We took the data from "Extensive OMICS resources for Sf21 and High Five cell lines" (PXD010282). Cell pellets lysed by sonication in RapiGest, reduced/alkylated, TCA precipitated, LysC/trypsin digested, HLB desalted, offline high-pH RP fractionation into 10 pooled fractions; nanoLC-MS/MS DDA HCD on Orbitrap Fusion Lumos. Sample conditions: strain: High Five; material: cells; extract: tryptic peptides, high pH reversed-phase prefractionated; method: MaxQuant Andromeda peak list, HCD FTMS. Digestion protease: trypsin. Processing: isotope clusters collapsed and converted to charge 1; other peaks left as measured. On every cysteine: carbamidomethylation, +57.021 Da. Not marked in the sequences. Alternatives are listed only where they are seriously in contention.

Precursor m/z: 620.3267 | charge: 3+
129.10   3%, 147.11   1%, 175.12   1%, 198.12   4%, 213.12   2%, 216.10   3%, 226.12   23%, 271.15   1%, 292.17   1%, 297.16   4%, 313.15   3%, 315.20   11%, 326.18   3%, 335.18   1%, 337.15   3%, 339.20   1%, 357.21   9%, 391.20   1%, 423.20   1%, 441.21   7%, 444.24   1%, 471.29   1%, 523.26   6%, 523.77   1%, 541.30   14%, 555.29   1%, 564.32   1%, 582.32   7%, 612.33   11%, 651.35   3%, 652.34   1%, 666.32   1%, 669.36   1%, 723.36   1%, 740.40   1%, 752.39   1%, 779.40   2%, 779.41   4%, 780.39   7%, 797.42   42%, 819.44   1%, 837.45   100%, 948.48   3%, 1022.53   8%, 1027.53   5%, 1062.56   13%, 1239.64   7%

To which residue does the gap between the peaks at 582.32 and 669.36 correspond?
A difference of 87.04 is observed; it matches serine (S), residue mass 87.03.

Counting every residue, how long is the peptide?
17 residues.

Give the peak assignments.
[(147.11, "y1"), (315.20, "y3"), (444.24, "y4"), (541.30, "y5"), (271.15, "y5^2"), (612.33, "y6"), (740.40, "y7"), (837.45, "y8"), (1062.56, "y10"), (357.21, "b3"), (582.32, "b5"), (669.36, "b6"), (335.18, "b6^2"), (797.42, "b7"), (1022.53, "b9"), (129.10, "y1-H2O"), (723.36, "y7-NH3"), (819.44, "y8-H2O"), (948.48, "y9-NH3"), (523.26, "y10-NH3^2"), (339.20, "b3-H2O"), (564.32, "b5-H2O"), (651.35, "b6-H2O"), (326.18, "b6-H2O^2"), (779.40, "b7-H2O"), (780.39, "b7-NH3"), (198.12, "PQ-CO internal"), (216.10, "QS internal"), (226.12, "PQ internal"), (297.16, "PQA internal"), (313.15, "PQS internal"), (441.21, "PQSQ internal"), (666.32, "PQSQPQ internal")]

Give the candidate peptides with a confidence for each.
* KVEPQSQPQPQAPEPAK (0.99)

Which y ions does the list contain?
y1, y3, y4, y5, y6, y7, y8 and y10.

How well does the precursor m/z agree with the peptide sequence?
Error -0.1 ppm vs. calculated m/z 620.3268.

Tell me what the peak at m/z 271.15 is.
Identity of m/z 271.15: y5^2 - the last 5 residues (PEPAK), charge 2+.